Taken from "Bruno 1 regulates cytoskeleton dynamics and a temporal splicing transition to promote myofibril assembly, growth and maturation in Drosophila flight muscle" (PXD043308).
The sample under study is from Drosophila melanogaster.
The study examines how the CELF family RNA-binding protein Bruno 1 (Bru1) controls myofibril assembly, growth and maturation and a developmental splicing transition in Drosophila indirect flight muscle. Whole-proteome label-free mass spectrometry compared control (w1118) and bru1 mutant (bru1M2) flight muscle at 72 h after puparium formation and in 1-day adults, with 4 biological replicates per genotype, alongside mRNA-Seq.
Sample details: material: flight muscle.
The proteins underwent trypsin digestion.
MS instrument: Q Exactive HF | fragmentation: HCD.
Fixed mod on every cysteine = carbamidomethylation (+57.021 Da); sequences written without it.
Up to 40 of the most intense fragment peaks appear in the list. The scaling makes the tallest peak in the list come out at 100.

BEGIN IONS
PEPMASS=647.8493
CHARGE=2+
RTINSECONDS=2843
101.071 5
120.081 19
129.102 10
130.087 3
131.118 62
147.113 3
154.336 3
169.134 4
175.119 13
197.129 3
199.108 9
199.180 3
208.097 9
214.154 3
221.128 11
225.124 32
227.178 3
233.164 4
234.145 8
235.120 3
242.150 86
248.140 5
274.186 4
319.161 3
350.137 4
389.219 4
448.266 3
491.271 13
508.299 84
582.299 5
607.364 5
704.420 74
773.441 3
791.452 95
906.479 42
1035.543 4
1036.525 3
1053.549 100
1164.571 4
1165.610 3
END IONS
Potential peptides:
#1 LQFDSPVPHVR (99%)
PTMs: none; Error: +0.8 ppm; Share of listed intensity explained: 81%; Species: Drosophila melanogaster; Observed mass: 1293.684 Da
Fragment assignments: y1 at 175.119, y2 at 274.186, y4 at 508.299, y5 at 607.364, y6 at 704.420, y7 at 791.452, y8 at 906.479, y9 at 1053.549, b2 at 242.150, b3 at 389.219, y4-NH3 at 491.271, y7-H2O at 773.441, y9-H2O at 1035.543, y9-NH3 at 1036.525, y10-NH3 at 1164.571, y10-H2O++ at 582.299, b2-NH3 at 225.124, a2 at 214.154, int(PV-CO) at 169.134, int(PV) at 197.129, int(PH) at 235.120, int(FDS) at 350.137, Imm-Q at 101.071, Imm-F at 120.081